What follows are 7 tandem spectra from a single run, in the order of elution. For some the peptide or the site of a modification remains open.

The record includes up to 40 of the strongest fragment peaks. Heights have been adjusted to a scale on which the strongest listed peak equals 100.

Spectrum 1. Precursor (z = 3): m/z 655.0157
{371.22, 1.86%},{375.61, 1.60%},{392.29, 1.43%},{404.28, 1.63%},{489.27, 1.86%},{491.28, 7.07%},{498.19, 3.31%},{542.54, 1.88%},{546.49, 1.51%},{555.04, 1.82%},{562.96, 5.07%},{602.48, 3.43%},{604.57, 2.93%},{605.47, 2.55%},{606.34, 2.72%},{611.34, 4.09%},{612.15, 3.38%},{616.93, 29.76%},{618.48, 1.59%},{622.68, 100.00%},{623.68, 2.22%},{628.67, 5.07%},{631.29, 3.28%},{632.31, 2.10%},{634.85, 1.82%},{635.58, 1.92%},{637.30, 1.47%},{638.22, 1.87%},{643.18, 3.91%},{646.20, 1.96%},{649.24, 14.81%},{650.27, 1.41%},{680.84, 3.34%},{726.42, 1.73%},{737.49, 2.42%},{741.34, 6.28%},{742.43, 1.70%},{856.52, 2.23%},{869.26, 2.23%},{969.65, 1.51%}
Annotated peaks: y4 491.28, y5 +I 604.57, y6 +H 741.34, y7 +D 856.52, b9-H3PO4++ 562.96, b10-H3PO4++ 631.29, precursor-H3PO4+++ 622.68, y6 13C 742.43
Likeliest peptide: (+229.16)-RGS(+79.97)GTLLLDHISQTR [0.60]; alternatively (+229.16)-RGSGT(+79.97)LLLDHISQTR [0.35]
Same sequence; the site is what is uncertain.
Protein: Ankyrin repeat domain 34A (Ankrd34a, B2RW11)
Taxon: Mus musculus

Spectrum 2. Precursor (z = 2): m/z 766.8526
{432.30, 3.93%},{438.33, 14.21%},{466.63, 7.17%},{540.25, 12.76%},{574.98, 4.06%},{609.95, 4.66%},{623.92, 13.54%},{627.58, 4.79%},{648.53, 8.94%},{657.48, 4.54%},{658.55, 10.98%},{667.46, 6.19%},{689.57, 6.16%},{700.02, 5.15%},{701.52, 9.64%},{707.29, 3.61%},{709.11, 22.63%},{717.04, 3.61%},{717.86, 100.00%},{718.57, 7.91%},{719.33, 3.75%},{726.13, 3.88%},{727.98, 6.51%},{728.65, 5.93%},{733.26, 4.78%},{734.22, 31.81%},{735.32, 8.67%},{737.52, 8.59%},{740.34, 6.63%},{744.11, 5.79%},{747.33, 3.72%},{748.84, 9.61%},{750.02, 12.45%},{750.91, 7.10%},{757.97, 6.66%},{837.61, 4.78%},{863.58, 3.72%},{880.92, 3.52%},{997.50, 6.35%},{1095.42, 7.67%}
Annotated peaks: y9 1095.42, b2 +(+229.16)-AH 438.33, b4 +PL 648.53, b6 +SQ 863.58, y9-H3PO4 997.50, b8-H3PO4++ 540.25, precursor-H3PO4++ 717.86, precursor-H2O++ 757.97
Likeliest peptide: (+229.16)-AHPLSQS(+79.97)FSSY [0.90]; alternatively (+229.16)-AHPLSQSFSS(+79.97)Y [0.05]
Same sequence; the site is what is uncertain.
Protein: Tumor protein D52-like 2 (Tpd52l2, A2AUD5)
Taxon: Mus musculus
Order not shown by the fragments: A1-H2, P3-L4, S5-Q6, S7-Y11

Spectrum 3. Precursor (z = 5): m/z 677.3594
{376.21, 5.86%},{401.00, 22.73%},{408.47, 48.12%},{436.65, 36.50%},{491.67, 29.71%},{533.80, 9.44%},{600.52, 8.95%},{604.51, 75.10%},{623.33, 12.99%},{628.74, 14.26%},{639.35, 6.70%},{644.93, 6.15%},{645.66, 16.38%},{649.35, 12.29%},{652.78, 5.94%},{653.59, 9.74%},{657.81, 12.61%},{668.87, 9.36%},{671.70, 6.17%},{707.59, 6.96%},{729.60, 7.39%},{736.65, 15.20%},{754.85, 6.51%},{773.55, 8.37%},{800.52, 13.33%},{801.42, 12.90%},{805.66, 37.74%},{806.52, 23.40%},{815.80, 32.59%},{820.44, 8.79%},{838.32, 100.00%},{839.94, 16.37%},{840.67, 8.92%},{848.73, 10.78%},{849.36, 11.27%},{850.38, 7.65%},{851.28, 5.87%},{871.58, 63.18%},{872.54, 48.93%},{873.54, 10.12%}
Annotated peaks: y6 604.51, y9 +PGG 815.80, y9++ 408.47, y13++ 736.65, y22+++ 773.55, b4 729.60, b5 +A 800.52, b6 +A 871.58, y4 or b6++ 436.65, precursor-H3PO4^5 657.81
Likeliest peptide: (+229.16)-LSLWAAPPGPPLSGGLS(+79.97)PDSK(+229.16)PGGAPSSSR at M+1 [0.45]; alternatively (+229.16)-LSLWAAPPGPPLSGGLSPDSK(+229.16)PGGAPS(+79.97)SSR at M+1 [0.05]; alternatively (+229.16)-LSLWAAPPGPPLSGGLSPDSK(+229.16)PGGAPSSS(+79.97)R at M+1 [0.05]; alternatively (+229.16)-LSLWAAPPGPPLSGGLSPDSK(+229.16)PGGAPSS(+79.97)SR at M+1 [0.05]
Same sequence; the site is what is uncertain.

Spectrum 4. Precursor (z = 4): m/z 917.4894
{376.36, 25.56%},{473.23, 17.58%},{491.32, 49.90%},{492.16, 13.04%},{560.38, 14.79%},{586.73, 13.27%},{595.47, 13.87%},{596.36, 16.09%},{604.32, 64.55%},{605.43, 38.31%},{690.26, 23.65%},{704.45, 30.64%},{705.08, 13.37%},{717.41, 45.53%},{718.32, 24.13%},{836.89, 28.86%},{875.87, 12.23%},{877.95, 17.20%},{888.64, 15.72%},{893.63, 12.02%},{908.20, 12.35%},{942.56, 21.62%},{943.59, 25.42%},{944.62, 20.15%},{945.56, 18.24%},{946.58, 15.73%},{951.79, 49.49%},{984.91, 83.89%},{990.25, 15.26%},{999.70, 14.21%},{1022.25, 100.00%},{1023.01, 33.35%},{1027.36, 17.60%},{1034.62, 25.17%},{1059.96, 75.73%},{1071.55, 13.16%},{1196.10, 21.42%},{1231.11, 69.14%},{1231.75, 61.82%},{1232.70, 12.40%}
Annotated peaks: y1 +K(+229.16) 376.36, y2 +D 491.32, y3 +I 604.32, y4 +I 717.41, y8++ 595.47, y14++ 1071.55, b7 943.59, b15++ 999.70, b18++ +S(+79.97)PE 1196.10, b4-H2O 596.36, y2-H2O or y6++ 473.23, y2 13C 492.16, y4 13C 718.32
Likeliest peptide: (+229.16)-SLSPSELPVASVEK(+229.16)DS(+79.97)PESPFEVIIDK(+229.16) [0.55]; alternatively (+229.16)-SLSPSELPVASVEK(+229.16)DSPES(+79.97)PFEVIIDK(+229.16) [0.20]; alternatively (+229.16)-SLS(+79.97)PSELPVASVEK(+229.16)DSPESPFEVIIDK(+229.16) [0.05]
Same sequence; the site is what is uncertain.

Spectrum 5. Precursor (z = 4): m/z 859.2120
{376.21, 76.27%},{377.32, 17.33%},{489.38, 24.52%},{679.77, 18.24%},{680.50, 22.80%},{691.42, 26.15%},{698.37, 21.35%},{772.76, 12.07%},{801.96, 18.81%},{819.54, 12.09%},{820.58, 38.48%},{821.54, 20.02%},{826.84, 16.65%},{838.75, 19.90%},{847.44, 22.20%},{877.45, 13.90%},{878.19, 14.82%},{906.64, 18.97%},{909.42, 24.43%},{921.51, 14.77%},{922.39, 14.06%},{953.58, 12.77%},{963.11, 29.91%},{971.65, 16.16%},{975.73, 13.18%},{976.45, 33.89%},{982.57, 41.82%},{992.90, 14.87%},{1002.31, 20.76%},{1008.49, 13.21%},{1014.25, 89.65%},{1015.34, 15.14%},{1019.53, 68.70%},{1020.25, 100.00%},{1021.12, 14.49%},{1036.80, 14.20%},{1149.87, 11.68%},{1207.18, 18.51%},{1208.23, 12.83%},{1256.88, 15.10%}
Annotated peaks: y1 +K(+229.16) 376.21, y2 +I 489.38, y4 +DS 691.42, y5 +E 820.58, y6 +T 921.51, b11++ 877.45, b13++ +GN 963.11, b14++ +L 1019.53, b16++ +PY 1149.87, b17++ +D 1207.18, b18++ +V 1256.88, y10++ or b9-H3PO4++ 698.37, y1 13C 377.32, y5 13C 821.54
Likeliest peptide: (+229.16)-LPK(+229.16)S(+79.97)PPYTAFLGNLPYDVTEDSIK(+229.16) at M+1 [0.55]; alternatively (+229.16)-LPK(+229.16)SPPY(+79.97)TAFLGNLPYDVTEDSIK(+229.16) at M+1 [0.20]; alternatively (+229.16)-LPK(+229.16)SPPYT(+79.97)AFLGNLPYDVTEDSIK(+229.16) at M+1 [0.10]
Same sequence; the site is what is uncertain.
Protein: Eukaryotic translation initiation factor 4B (Eif4b, Q8BGD9)
Taxon: Mus musculus

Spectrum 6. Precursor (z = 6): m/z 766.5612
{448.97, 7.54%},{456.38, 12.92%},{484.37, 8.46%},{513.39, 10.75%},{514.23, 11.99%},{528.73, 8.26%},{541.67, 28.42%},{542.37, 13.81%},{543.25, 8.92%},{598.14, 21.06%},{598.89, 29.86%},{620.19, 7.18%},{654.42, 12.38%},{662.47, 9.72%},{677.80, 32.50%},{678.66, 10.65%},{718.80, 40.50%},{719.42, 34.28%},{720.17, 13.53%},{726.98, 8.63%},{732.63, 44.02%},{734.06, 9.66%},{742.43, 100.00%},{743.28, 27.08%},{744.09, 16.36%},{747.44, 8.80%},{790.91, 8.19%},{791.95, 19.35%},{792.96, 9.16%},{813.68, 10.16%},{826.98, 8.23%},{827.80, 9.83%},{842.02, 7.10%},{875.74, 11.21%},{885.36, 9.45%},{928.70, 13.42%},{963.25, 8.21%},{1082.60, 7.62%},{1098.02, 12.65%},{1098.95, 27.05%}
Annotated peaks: y5++ 484.37, y8++ +C(+57.02)LN 677.80, y9++ +E 742.43, y10++ +V 791.95, y13++ +SDA 928.70, y16++ +PLE 1098.02, y19+++ +SQL 842.02, y20+++ +T 875.74, b2 +(+229.16)-II 456.38, b4 +PT 654.42, b6++ +LE 448.97, b8 +EG 1082.60
Likeliest peptide: (+229.16)-IIPTLEEGLQLPS(+79.97)PTATSQLPLESDAVEC(+57.02)LNYQHYK(+229.16) at M+1 [0.55]; alternatively (+229.16)-IIPTLEEGLQLPSPTATS(+79.97)QLPLESDAVEC(+57.02)LNYQHYK(+229.16) at M+1 [0.15]; alternatively (+229.16)-IIPTLEEGLQLPSPTAT(+79.97)SQLPLESDAVEC(+57.02)LNYQHYK(+229.16) at M+1 [0.10]; alternatively (+229.16)-IIPTLEEGLQLPSPT(+79.97)ATSQLPLESDAVEC(+57.02)LNYQHYK(+229.16) at M+1 [0.05]
Same sequence; the site is what is uncertain.
Protein: Heterogeneous nuclear ribonucleoprotein K (Hnrnpk, P61979)
Taxon: Mus musculus

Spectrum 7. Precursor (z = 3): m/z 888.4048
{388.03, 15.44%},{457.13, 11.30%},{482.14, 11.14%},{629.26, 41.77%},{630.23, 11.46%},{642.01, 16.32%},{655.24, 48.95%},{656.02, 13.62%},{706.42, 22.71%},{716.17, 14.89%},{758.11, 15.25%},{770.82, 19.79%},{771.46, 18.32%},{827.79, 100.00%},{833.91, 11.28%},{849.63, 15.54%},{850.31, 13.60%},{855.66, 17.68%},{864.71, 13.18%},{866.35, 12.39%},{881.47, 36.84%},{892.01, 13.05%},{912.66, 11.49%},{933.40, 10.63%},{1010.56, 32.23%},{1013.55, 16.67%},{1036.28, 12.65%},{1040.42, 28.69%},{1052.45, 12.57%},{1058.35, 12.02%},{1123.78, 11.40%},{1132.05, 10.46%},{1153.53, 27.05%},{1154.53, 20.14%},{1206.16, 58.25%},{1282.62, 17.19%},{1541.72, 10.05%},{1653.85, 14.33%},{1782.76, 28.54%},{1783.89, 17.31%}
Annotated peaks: y6 655.24, y8 +PE 881.47, y9 +E 1010.56, b2 +(+229.16)-AS 388.03, b8 1040.42, b9 +L 1153.53, b10 +E 1282.62, b10++ 642.01, b11++ +E 706.42, b12++ +E 770.82, b13 +L 1653.85, b13++ 827.79, b14 +E 1782.76, b14++ 892.01, b20++ 1206.16, b3-H2O or b6++ 457.13, b19-H2O++ or y10 1123.78, b9 13C 1154.53, b14 13C 1783.89
Likeliest peptide: (+229.16)-ASSPPY(+79.97)GALEEELEPEPSAFSF [0.70]; alternatively (+229.16)-ASS(+79.97)PPYGALEEELEPEPSAFSF [0.20]
Same sequence; the site is what is uncertain.
Protein: Spermatogenesis-associated protein 2-like protein (Spata2l, Q8BNN1)
Taxon: Mus musculus

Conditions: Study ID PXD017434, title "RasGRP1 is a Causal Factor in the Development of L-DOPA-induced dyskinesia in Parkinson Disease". Sample: Mus musculus. Striatum lysed in RIPA, acetone precipitated, reduced/alkylated, trypsin digested, TMT labelled and pooled; phosphopeptides enriched with Fe-NTA; nanoLC on PepMap C18 (240 min gradient), Orbitrap Fusion SPS-MS3. Digestion of the proteins employed trypsin. Fragmentation: CID; instrument: Orbitrap Fusion. Fragments were measured at unit resolution, so match them within 0.5 m/z.